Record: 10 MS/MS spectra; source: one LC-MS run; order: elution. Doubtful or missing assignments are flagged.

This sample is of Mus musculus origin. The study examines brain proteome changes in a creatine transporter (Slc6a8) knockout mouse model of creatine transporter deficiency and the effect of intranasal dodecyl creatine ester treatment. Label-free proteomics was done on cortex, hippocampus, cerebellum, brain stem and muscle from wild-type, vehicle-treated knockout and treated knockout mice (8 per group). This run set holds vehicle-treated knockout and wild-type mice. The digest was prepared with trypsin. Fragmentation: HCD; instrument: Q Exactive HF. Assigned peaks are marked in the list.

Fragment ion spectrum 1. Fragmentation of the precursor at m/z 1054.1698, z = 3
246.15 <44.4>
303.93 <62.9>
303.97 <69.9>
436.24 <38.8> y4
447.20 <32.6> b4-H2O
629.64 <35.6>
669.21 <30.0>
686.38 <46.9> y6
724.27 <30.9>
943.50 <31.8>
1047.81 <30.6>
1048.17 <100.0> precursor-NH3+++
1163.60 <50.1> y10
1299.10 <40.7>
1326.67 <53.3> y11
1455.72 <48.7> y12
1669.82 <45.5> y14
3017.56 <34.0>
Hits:
- EPTHVEESHSQQTTLEYGYKEHISTTK isolated at M+1, tentative
- EPTHVEESHSQ(deam)QTTLEYGYKEHISTTK, speculative
- EPTHVEESHSQQ(deam)TTLEYGYKEHISTTK, speculative

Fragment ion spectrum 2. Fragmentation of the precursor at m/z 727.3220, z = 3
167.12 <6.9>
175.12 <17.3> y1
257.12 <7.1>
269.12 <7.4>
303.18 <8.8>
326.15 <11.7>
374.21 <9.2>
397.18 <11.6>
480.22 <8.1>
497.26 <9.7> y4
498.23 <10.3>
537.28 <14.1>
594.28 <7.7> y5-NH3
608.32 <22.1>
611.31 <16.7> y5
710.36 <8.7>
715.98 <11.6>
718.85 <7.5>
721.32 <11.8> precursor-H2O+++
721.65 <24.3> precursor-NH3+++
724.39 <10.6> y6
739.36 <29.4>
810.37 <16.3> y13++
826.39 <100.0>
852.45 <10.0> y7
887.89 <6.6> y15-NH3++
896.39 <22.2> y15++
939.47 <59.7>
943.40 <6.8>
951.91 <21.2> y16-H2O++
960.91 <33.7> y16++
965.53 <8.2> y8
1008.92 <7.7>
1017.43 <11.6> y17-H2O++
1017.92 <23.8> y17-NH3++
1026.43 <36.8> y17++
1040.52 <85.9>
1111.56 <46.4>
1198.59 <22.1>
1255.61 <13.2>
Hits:
- KMEGDLNEMEIQLNHANR, carrying a calcium ion in place of two protons (+37.947 Da) at an undetermined site, good

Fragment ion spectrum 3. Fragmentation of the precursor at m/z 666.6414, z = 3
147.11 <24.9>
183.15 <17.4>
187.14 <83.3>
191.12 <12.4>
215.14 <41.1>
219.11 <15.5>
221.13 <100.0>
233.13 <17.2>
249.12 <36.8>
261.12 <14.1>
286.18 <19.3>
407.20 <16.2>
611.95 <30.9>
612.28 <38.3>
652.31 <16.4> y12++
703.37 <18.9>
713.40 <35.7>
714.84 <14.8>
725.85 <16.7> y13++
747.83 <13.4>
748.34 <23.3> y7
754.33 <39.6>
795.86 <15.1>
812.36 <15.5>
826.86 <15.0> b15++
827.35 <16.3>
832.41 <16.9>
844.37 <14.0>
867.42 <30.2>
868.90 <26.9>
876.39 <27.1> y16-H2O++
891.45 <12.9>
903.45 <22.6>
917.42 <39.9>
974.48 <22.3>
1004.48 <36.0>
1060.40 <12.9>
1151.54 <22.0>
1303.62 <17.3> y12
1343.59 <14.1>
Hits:
- DIGDFFNSPKEEGPPGNR and a sodium ion in place of a proton (+21.982 Da), position not fixed by the fragments, tentative

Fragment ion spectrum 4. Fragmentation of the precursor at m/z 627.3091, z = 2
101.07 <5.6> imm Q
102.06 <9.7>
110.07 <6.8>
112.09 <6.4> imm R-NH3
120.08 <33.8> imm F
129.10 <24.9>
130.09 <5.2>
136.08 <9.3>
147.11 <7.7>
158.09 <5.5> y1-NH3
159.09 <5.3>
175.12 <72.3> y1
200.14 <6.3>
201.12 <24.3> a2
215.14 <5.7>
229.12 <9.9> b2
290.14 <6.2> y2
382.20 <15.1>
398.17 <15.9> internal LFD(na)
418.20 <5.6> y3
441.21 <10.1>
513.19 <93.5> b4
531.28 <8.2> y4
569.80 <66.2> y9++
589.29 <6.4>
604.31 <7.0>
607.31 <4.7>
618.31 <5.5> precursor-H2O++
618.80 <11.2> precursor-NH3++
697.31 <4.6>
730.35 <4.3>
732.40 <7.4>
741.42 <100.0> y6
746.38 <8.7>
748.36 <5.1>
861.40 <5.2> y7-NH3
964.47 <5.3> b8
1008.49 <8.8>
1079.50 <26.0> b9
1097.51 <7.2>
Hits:
- DLFDPIIQDR with a sodium ion in place of a proton (+21.982 Da); the site is not settled, good

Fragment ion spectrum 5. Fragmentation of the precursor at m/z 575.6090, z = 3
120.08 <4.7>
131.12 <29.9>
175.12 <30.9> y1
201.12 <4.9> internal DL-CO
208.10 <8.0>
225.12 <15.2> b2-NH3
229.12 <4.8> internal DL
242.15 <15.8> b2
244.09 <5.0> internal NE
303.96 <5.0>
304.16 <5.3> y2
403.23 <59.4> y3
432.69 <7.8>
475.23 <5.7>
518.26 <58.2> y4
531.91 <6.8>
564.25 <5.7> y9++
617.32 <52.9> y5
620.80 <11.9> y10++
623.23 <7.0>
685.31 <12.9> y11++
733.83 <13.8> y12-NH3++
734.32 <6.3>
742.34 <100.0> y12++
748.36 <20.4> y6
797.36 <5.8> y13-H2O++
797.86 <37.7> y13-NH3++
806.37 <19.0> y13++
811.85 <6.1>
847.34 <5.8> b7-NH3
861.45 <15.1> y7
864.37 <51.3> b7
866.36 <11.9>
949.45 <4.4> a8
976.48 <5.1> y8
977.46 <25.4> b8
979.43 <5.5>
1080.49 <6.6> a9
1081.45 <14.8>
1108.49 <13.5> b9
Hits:
- LQNEIEDLMVDVER, carrying a sodium ion in place of a proton (+21.982 Da) at an undetermined site, good

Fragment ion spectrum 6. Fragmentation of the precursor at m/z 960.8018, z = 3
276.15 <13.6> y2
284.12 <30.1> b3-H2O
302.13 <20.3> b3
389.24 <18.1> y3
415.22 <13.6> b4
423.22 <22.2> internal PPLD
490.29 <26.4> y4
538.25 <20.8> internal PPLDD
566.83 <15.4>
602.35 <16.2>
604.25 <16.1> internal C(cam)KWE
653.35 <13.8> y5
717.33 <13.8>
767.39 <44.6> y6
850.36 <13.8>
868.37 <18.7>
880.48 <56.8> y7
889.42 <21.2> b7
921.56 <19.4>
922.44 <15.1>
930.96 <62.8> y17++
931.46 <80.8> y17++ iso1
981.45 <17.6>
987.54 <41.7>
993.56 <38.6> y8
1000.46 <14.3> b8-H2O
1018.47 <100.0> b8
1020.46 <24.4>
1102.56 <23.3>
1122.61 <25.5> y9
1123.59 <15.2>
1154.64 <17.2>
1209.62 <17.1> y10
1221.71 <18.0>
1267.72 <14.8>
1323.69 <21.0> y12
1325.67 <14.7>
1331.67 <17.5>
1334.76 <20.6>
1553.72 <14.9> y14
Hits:
- DSVLC(cam)KWEPPLDDGGSEIINYTLEK isolated at M+2, firm

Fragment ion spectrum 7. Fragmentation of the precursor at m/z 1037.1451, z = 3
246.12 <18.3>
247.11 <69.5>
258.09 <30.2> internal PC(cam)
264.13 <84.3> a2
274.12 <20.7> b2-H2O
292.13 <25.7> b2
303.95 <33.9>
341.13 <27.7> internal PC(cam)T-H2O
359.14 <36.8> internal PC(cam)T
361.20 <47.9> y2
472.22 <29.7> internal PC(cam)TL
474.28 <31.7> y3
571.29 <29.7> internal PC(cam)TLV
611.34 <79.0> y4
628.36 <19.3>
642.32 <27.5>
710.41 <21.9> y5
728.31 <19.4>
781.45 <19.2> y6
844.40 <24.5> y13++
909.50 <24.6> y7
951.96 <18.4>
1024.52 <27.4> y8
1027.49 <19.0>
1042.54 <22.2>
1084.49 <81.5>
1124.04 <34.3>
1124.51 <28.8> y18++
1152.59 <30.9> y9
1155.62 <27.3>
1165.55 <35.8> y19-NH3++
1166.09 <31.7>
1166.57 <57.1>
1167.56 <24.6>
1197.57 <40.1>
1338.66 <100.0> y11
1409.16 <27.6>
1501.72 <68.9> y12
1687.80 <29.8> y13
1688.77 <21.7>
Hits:
- QYPC(cam)TLVGTWN(deam)TWYGEQDQAVHLWR, tentative
- QYPC(cam)TLVGTWNTWYGEQDQAVHLWR isolated at M+1, speculative

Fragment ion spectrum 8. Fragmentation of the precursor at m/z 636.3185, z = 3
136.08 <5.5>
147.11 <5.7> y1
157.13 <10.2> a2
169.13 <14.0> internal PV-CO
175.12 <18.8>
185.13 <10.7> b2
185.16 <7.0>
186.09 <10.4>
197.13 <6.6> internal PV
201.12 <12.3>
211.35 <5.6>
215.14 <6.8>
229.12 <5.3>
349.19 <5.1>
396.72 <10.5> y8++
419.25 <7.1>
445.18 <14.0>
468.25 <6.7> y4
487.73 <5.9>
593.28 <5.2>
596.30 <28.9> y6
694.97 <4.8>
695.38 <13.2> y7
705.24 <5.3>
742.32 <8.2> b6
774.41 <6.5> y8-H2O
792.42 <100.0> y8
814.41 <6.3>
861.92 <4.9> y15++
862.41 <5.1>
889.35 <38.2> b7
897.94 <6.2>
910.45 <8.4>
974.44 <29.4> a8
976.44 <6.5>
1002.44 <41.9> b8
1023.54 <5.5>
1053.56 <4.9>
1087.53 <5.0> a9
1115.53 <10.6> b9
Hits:
- LAMQEFM(ox)ILPVGASSFK with a sodium ion in place of a proton (+21.982 Da) (unlocalised), fair
- LAM(ox)QEFMILPVGASSFK with a sodium ion in place of a proton (+21.982 Da) (unlocalised), speculative

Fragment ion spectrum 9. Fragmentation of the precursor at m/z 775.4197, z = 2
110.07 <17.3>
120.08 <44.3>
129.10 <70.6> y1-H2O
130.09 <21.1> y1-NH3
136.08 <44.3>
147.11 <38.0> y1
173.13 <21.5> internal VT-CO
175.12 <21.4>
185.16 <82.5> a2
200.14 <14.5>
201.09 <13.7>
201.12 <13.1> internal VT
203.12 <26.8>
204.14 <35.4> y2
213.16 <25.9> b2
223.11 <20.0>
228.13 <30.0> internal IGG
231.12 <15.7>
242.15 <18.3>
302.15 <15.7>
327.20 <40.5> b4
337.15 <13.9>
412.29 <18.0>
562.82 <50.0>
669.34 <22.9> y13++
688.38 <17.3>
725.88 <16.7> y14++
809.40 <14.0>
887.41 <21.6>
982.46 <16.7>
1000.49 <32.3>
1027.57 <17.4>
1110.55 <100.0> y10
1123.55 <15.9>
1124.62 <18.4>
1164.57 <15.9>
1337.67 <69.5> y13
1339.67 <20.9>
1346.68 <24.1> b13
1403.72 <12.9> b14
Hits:
- VIGGLPDVVTIMEGK with a sodium ion in place of a proton (+21.982 Da); the site is not settled, tentative

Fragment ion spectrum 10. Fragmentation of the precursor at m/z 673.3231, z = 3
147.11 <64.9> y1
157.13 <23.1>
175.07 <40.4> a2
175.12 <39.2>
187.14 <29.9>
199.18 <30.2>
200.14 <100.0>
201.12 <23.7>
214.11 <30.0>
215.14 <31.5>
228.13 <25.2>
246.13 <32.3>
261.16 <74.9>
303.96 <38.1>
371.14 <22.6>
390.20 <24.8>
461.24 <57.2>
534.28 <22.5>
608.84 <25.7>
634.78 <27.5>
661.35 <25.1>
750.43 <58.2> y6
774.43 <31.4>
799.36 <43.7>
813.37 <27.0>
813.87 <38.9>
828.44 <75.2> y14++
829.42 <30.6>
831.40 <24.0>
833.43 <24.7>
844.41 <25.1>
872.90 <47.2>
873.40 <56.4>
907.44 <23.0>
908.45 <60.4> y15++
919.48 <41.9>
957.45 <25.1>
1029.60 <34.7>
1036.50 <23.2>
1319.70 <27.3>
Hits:
- DSC(cam)SAQILILEPPYFVK and a calcium ion in place of two protons (+37.947 Da), position not fixed by the fragments, speculative